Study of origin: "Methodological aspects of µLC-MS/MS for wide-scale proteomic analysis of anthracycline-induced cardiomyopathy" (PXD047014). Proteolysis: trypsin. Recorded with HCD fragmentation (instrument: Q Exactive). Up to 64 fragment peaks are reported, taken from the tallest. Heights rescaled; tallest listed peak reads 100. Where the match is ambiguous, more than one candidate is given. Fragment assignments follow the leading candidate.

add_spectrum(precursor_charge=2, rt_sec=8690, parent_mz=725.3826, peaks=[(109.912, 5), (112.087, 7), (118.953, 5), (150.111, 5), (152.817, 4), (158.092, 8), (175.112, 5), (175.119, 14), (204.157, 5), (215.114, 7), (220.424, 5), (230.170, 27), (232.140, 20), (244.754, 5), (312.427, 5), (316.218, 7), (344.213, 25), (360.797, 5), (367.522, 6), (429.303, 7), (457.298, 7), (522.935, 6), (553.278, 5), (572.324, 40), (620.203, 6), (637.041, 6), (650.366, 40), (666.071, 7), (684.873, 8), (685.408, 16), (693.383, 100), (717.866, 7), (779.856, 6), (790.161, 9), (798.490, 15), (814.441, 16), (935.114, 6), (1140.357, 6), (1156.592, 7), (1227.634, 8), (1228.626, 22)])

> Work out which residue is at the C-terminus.
Arginine [R].

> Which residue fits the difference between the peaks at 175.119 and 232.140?
The spacing comes out at 57.021. That corresponds to glycine (G), residue mass 57.021.

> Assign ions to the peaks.
175.119 = y(1) +R | 232.140 = y(2) +G | 344.213 = b(1) +[TMT6plex]-N | 457.298 = b(2) +I | 572.324 = b(3) +D | 685.408 = b(4) +L | 798.490 = b(5) +L | 158.092 = y(1)-NH3 | 215.114 = y(2)-NH3 | 814.441 = y(8)-CH4SO | 316.218 = a(1) | 429.303 = a(2) | 693.383 = precursor-CH4SO++ | 112.087 = Imm-R-NH3 | 230.170 = whole tag

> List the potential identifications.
{"[TMT6plex]-NIDLLSGM[Oxidation]EGR": "99%"}

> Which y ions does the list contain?
y1 and y2.

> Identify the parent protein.
Troponin I, cardiac muscle (TNNI3, P02646), residues 195 to 205.